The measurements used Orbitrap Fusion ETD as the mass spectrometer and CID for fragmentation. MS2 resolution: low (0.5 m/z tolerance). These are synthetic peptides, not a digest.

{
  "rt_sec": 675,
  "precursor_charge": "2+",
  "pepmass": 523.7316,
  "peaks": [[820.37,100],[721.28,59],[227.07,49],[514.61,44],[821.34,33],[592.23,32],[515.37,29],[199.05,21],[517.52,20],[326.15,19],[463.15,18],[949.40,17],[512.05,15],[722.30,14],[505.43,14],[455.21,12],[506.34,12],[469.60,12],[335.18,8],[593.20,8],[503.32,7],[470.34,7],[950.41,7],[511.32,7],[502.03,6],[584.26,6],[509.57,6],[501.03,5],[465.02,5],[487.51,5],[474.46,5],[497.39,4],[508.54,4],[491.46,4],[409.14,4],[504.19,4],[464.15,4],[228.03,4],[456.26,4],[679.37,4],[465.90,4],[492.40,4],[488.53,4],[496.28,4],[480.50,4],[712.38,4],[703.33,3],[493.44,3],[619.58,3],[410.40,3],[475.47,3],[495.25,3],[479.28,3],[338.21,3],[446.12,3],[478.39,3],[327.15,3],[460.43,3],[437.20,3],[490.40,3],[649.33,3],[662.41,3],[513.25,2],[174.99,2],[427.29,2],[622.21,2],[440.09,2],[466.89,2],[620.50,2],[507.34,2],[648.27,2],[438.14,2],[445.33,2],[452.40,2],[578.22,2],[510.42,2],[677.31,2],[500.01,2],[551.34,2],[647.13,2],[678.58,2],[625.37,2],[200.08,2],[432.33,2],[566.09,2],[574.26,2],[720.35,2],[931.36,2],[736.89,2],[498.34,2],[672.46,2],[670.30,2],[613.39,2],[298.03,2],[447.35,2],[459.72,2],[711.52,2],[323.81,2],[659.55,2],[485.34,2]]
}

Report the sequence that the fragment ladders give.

Precursor m/z = 523.7316, charge = 2+, neutral mass = 1045.449 Da.

y-ion ladder, read starting at the C-terminus, from H2O plus a proton (19.018):
y2 335.18: +316.16 = perhaps C(+57.02) + R (order unknown)
y3 463.15: +127.97 = K/Q
y4 592.23: +129.08 = E
y5 721.28: +129.05 = E
y6 820.37: +99.09 = V
y7 949.40: +129.03 = E
Gap from the last y ion to MH+: 97.06 = P

Series: b; read from: N-terminus; start: a proton (1.007):
b2 227.07: +226.06 = perhaps E + P, or L/I + L/I (order unknown)
b3 326.15: +99.08 = V
b4 455.21: +129.06 = E
b5 584.26: +129.05 = E
b6 712.38: +128.12 = K/Q
From: last b ion; to: whole peptide (MH+ - H2O); difference: 316.07 = perhaps C(+57.02) + R (order unknown)

Partial sequence: PEVEE(K/Q)[gap 316.16].

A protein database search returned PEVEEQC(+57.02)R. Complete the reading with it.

316.16: C(+57.02)R, 316.132 by calculation
Whole peptide: calculated 1045.450 Da, measured 1045.449.

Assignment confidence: 99%
Fragment assignments: 199.05 = a2, 227.07 = b2, 326.15 = b3, 335.18 = y2, 437.20 = b4-H2O, 446.12 = y3-NH3, 455.21 = b4, 456.26 = b4 13C, 463.15 = y3, 464.15 = y3 13C, 514.61 = p-H2O++, 584.26 = b5, 592.23 = y4, 593.20 = y4 13C, 703.33 = y5-H2O, 712.38 = b6, 721.28 = y5, 722.30 = y5 13C, 820.37 = y6, 821.34 = y6 13C, 949.40 = y7, 950.41 = y7 13C